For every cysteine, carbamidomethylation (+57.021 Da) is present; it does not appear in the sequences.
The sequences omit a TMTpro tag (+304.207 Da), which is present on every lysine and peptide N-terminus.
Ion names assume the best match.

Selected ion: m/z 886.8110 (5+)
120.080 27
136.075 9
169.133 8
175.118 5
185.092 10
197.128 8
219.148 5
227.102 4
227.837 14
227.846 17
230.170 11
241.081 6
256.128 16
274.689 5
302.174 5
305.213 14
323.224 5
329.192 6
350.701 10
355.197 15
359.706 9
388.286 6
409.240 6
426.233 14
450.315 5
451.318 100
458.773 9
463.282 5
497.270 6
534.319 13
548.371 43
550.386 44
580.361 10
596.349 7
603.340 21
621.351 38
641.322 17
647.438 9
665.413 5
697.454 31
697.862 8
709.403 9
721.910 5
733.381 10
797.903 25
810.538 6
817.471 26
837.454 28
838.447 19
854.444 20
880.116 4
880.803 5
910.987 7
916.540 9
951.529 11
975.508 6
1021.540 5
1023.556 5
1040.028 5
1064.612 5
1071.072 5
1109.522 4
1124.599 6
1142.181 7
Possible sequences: no confident match
Precursor neutral mass: 4429.019 Da

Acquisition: The sample analysed here came from Homo sapiens. Conditions of this sample: method: TMTpro 18-plex, Orbitrap HCD MS2. Digestion of the proteins employed trypsin. Fragmented by HCD.